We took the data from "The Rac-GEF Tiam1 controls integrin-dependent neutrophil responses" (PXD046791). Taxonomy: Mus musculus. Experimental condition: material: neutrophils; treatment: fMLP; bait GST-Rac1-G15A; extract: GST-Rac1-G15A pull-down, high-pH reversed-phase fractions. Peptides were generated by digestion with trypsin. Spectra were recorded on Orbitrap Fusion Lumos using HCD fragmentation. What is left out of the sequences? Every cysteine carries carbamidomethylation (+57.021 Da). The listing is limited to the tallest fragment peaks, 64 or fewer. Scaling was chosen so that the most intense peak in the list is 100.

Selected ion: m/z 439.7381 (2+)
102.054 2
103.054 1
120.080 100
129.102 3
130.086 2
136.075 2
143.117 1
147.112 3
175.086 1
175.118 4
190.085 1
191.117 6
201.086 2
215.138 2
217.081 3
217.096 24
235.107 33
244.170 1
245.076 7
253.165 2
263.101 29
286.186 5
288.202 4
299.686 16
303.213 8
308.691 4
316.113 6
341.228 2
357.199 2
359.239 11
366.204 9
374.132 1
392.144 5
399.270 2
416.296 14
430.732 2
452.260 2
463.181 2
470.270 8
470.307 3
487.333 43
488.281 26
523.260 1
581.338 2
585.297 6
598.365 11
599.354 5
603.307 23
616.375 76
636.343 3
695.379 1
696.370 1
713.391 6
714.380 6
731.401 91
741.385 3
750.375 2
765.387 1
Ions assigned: 175.118 -> y1 | 288.202 -> y2 | 416.296 -> y3 | 487.333 -> y4 | 244.170 -> y4²⁺ | 616.375 -> y5 | 308.691 -> y5²⁺ | 263.101 -> b2 | 392.144 -> b3 | 463.181 -> b4 | 399.270 -> y3-NH3 | 470.307 -> y4-NH3 | 598.365 -> y5-H2O | 599.354 -> y5-NH3 | 299.686 -> y5-H2O²⁺ | 374.132 -> b3-H2O | 235.107 -> a2 | 430.732 -> precursor-H2O²⁺ | 201.086 -> internal-EA | 102.054 -> immonium E | 120.080 -> immonium F
Suggested sequence: DFEAKLR (prob. 0.75); else none of these (prob. 0.25)
Neutral mass: 877.462 Da